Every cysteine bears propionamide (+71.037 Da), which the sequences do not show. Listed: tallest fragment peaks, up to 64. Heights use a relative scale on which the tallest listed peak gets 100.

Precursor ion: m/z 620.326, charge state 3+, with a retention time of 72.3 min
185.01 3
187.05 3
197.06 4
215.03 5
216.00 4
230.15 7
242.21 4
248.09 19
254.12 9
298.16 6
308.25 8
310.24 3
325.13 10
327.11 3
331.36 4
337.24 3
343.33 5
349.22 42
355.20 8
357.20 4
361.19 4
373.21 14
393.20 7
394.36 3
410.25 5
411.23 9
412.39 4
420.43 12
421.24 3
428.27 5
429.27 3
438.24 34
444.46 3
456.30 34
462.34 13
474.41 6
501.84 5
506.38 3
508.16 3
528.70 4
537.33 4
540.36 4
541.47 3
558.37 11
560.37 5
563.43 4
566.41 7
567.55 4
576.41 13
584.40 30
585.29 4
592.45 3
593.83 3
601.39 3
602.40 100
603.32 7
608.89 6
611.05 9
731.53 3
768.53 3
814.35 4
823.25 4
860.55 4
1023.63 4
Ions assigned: 560.37 (y5) | 537.33 (y10 2+) | 558.37 (b5) | 298.16 (b3-H2O) | 411.23 (b4-H2O) | 187.05 (a2)
Proposed sequence: TITLEVEPSDTIENVKA
Assignment confidence: 0.90
Runners-up: none in contention
Mods: none | Calculated mass: 1857.9571 Da | Intensity explained: 7% | Bond coverage: 3 of 16 | Neutral mass: 1857.956 Da | Peptide ends: one end was not made by the enzyme | Order not shown by the fragments: T1-E5, V6-E7, P8-I12, E13-A17

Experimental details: Origin (species): Homo sapiens. Recorded for this sample: material: neurons. Enzyme used for proteolysis: trypsin. The spectra come from LTQ Orbitrap Velos, and fragmentation was by CID. Fragment masses are of low resolution, good to about 0.5 m/z.